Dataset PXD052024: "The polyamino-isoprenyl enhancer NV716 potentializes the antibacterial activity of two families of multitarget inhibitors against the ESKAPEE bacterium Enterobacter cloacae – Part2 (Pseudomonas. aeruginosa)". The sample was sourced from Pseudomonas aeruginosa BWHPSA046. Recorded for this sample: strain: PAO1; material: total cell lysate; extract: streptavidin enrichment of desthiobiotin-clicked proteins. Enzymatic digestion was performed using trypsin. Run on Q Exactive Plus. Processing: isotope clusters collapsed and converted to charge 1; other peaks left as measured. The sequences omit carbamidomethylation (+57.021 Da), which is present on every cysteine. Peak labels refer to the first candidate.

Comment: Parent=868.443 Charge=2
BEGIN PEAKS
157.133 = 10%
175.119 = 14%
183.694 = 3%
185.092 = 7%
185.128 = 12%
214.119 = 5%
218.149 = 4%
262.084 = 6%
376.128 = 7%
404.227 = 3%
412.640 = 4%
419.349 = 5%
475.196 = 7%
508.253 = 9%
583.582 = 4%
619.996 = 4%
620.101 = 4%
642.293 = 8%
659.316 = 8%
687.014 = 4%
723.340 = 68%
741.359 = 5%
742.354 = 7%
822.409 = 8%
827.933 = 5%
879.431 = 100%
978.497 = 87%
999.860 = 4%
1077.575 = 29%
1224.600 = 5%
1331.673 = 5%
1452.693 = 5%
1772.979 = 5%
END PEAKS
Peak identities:
175.12: y1+
508.25: y4+
723.34: y6+
822.41: y7+
879.43: y8+
978.50: y9+
1077.58: y10+
1224.60: y11+
1452.69: y13+
185.13: b2+
659.32: b6+
642.29: b6-NH3+
741.36: b7-NH3+
157.13: a2+
214.12: int. VN
262.08: int. NM[Oxidation]
376.13: int. NNM[Oxidation]
475.20: int. VNNM[Oxidation]
Matches:
#1 ALVNNM[Oxidation]VVGVSQGFER | high, 99%
Mods: oxidation on M6
Theoretical neutral mass: 1734.8723 Da
Explained intensity: 86%
Bond coverage: 10 of 15
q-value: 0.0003
From protein: Large ribosomal subunit protein uL6 (rplF, Q9HWF0)
Position in protein: 70-85
Observed mass: 1734.871 Da